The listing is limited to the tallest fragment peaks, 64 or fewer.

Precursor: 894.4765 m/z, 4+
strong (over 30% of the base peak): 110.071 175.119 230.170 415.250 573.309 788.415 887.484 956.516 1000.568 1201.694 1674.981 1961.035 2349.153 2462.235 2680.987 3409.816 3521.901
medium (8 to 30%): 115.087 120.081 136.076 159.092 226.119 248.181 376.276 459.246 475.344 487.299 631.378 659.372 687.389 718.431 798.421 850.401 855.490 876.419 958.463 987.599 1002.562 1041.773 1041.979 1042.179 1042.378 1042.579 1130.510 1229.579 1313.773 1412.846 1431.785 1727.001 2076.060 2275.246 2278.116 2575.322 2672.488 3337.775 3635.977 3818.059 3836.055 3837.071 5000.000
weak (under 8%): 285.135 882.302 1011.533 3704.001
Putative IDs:
1) [TMT6plex]-GQPFEVLIIASDDGFK[TMT6plex]AVVGDAQYHHFR - 99%
Mods: a TMT 6/10/11-plex tag on the N-terminus and a TMT 6/10/11-plex tag on K16 | Chemical formula: C159[13C]8H250N40[15N]2O45 | Monoisotopic mass: 3573.8774 Da | Mass error: -0.2 ppm | Share of listed intensity explained: 45% | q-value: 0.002 | From protein: Galectin-7 (LGALS7, P47929) | Organism: Homo sapiens | Precursor neutral mass: 3573.877 Da
Annotation:
  788.42 b5
  887.48 b6
  230.17 tag ion
  1000.57 b7
  1961.04 y15
  110.07 immonium H
  2349.15 y19
  175.12 y1
  415.25 b2
  2462.24 y20
  2278.12 y18
  659.37 b4
  958.46 y7
  120.08 immonium F
  2076.06 y16
  1130.51 y9
  631.38 a4
  1229.58 y10
  136.08 immonium Y
  2575.32 y21
  459.25 y3

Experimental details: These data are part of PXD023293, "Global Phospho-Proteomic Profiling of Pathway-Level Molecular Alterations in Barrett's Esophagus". The sample analysed here came from Homo sapiens. Sample conditions: material: esophageal biopsy; multiplexed: Barrett's esophagus, paired adjacent normal and non-Barrett's control biopsies. The proteins were cleaved with trypsin. The instrument was Q Exactive HF-X. The software merged each recognised isotope cluster into one peak at charge 1.